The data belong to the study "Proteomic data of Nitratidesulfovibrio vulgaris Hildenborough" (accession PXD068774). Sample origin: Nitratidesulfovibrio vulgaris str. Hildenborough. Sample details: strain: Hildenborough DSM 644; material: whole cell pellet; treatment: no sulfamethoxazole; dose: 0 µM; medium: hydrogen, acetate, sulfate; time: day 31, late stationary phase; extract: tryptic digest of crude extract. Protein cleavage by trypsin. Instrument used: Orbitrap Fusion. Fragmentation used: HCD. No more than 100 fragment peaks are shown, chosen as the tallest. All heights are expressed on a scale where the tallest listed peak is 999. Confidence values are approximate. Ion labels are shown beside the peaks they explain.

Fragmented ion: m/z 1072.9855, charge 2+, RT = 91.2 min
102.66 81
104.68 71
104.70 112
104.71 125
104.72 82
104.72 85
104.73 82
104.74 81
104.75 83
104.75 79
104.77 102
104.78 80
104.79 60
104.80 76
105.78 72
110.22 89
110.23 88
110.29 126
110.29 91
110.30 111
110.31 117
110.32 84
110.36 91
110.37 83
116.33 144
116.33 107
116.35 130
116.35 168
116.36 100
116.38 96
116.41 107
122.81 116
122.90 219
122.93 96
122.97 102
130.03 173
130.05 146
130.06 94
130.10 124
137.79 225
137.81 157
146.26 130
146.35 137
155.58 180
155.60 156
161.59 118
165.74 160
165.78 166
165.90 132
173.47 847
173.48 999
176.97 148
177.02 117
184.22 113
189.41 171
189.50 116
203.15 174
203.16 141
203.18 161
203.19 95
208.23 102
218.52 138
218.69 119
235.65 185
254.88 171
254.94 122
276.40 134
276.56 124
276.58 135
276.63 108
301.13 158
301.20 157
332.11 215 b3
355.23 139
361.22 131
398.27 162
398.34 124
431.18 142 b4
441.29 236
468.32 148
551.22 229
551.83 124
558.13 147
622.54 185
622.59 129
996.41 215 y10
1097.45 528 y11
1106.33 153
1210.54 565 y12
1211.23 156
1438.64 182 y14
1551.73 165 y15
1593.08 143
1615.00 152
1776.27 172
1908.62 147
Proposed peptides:
* SEDVYIDLLTDSGTGAMSDR (prob. 0.90)
Modifications: none
Molecular formula: C88H141N23O37S
Intensity explained: 13%
Species: Nitratidesulfovibrio vulgaris
Precursor neutral mass: 2143.956 Da
Order taken from the database: S1-D3, D7-L8, D11-R20